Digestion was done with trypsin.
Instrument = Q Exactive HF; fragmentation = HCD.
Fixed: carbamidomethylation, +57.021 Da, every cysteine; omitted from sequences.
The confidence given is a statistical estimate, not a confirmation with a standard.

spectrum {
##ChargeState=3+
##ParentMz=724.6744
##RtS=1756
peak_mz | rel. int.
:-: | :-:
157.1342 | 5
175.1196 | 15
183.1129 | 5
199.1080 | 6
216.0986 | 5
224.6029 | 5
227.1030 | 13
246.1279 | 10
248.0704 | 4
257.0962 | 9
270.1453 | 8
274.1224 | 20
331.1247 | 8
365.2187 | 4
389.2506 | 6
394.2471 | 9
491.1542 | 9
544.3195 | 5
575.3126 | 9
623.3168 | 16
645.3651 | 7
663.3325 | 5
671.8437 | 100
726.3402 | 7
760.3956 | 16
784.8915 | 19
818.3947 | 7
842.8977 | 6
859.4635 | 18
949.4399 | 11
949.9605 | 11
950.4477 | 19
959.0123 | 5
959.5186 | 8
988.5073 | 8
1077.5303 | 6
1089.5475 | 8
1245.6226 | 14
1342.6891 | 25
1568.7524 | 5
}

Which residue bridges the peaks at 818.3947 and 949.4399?
Measured gap 131.0452 versus residue mass 131.0405: a match to methionine (M).

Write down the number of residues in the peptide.
19 amino acid residues.

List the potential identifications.
1. ICSQDPEPPAKMNEGETIR, 99%

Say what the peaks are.
175.1196 y1
199.1080 internal PE-CO
216.0986 internal SQ
227.1030 internal PE
246.1279 a2
248.0704 internal CS
274.1224 b2
331.1247 internal SQD
389.2506 y3
394.2471 internal PPAK
491.1542 internal CSQD
575.3126 y5
623.3168 y11(2+)
663.3325 y12-NH3(2+)
671.8437 y12(2+)
784.8915 y14(2+)
818.3947 y7
949.4399 y8
949.9605 y17(2+)
1077.5303 y9
1245.6226 y11
1342.6891 y12
1568.7524 y14

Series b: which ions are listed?
b2.

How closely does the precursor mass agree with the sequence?
+1.2 ppm, based on a calculated m/z of 724.6735.

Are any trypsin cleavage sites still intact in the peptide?
Missed cleavages: 1; C-terminal to K11.